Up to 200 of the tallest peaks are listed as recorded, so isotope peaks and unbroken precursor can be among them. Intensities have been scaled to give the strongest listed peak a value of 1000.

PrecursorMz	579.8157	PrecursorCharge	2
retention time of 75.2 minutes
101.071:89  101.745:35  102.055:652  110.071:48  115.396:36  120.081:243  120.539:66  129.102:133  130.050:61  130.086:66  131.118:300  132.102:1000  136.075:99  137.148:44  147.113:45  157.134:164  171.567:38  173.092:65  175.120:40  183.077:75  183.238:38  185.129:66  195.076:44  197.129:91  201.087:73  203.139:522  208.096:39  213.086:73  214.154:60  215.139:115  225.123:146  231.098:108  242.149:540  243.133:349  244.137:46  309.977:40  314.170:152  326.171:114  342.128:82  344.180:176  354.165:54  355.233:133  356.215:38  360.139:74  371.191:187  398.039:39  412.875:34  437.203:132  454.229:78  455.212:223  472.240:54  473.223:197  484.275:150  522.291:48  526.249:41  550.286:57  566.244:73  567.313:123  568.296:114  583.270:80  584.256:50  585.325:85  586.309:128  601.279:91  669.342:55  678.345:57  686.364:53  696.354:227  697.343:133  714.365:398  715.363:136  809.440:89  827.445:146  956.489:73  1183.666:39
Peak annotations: y1 +L at 132.102 | y2 +A at 203.139 | b2 +LQ at 242.149 | b3 +L at 355.233 | b4 +E at 484.275 | b5 +T at 585.325 | b6 +E at 714.365 | b7 +I at 827.445 | b8 +E at 956.489 | y2-H2O at 185.129 | y3-H2O at 314.170 | b2-NH3 at 225.123 | b5-H2O at 567.313 | b5-NH3 at 568.296 | b6-H2O at 696.354 | b6-NH3 at 697.343 | b7-H2O at 809.440 | a2 at 214.154 | internal-EA-CO at 173.092 | internal-EA-H2O at 183.077 | internal-EA at 201.087 | internal-ET-H2O at 213.086 | internal-LE-CO at 215.139 | internal-ET at 231.098 | internal-LE at 243.133 | internal-LET-H2O at 326.171 | internal-ETE-H2O at 342.128 | internal-LET at 344.180 | internal-ETE at 360.139 | internal-QLE at 371.191 | internal-QLET at 472.240 | internal-LETE at 473.223 | imm. Q at 101.071 | imm. E at 102.055 | internal-LE+i at 244.137 | b6+i at 715.363
ID: LQLETEIEAL
Estimated confidence: 99%
Molecular formula: C51H87N11O19
Explained intensity: 69%
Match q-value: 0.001
Source protein: Keratin, type I cytoskeletal 18 (Krt18, P05784)
Cleavage: one end was not made by the enzyme

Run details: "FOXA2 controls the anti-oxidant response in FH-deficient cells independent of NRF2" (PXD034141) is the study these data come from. Sample from Mus musculus. The sample: strain: Fh1fl/fl cell line; material: cells; genotype: wild type (Fh1 floxed); time: 48 hours culture; extract: RIME immunoprecipitation, on-bead tryptic digest. Digestion: trypsin. These are HCD spectra acquired on Q Exactive HF.